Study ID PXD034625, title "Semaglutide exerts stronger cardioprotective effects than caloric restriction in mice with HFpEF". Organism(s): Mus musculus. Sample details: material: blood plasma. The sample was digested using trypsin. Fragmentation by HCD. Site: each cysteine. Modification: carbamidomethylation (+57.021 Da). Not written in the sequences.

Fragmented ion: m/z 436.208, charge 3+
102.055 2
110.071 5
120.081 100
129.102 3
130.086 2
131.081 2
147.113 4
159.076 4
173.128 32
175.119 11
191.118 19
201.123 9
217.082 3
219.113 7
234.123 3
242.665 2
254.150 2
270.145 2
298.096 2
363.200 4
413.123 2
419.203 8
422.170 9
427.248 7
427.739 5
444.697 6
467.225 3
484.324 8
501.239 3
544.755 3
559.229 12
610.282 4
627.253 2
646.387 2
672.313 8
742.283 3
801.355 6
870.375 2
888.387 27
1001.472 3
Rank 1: FASLSELHCDK
Posterior probability: 0.99
Modifications: only the fixed ones
Matched intensity: 82%
Specificity: one end was not made by the enzyme
Residues whose order the peaks leave open: F1-A2, C9-D10
Fragment matches:
  147.113 y1
  422.170 y3
  559.229 y4
  672.313 y5
  801.355 y6
  888.387 y7
  444.697 y7^2
  1001.472 y8
  501.239 y8^2
  544.755 y9^2
  219.113 b2
  129.102 y1-H2O
  130.086 y1-NH3
  870.375 y7-H2O
  191.118 a2
  131.081 int(AS-CO)
  159.076 int(AS)
  173.128 int(SL-CO)
  201.123 int(SL)
  217.082 int(SE)
  298.096 int(HC)
  413.123 int(HCD)
  467.225 int(SELH)
  102.055 E immonium
  110.071 H immonium
  120.081 F immonium